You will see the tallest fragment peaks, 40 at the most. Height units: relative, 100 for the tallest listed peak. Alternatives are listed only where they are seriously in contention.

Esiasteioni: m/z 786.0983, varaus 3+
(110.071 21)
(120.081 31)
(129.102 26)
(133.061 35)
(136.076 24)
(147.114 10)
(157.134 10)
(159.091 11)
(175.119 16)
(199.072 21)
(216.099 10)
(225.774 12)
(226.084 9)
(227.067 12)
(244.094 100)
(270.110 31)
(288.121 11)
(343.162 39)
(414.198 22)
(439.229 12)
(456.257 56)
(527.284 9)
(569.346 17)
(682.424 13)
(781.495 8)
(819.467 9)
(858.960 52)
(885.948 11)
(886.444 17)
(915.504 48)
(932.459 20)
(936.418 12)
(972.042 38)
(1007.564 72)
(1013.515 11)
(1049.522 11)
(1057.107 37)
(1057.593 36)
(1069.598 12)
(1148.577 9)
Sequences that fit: {"DQVAIIPFRGDYAEVLLPPSR": "probable, 90%"}
Chemical formula: C108H170N28O31
Calculated mass: 2355.2587 Da
Precursor error: +6.1 ppm
Bonds covered: 10 of 20
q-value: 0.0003
Order not fixed by the main ion series: D1-Q2, P7-E14, P18-S20
Identified fragments:
- imm. F, 120.081
- imm. Y, 136.076
- y1+, 175.119
- a2+, 216.099
- b2-H2O+, 226.084
- b2-NH3+, 227.067
- b2+, 244.094
- b3+, 343.162
- b4+, 414.198
- y4-NH3+, 439.229
- y4+, 456.257
- b5+, 527.284
- y5+, 569.346
- y6+, 682.424
- y7+, 781.495
- y15++, 858.960
- y16++, 915.504
- y17++, 972.042
- y18++, 1007.564

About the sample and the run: Sample: Triticum aestivum. GFP-tagged wheat proteins TaRACK1B, TaSGT1 and TaHSP90 were transiently expressed in wheat protoplasts and immunoprecipitated to identify their co-purifying interacting proteins by LC-MS/MS. Each run holds the pull-down of one bait protein. The sample: material: protoplasts; genotype: transient expression of TaSGT1-GFP; treatment: bait TaSGT1-GFP; time: 16 h after transfection; extract: immunoprecipitation eluate. Protease for the digest: trypsin. Ions fragmented via HCD.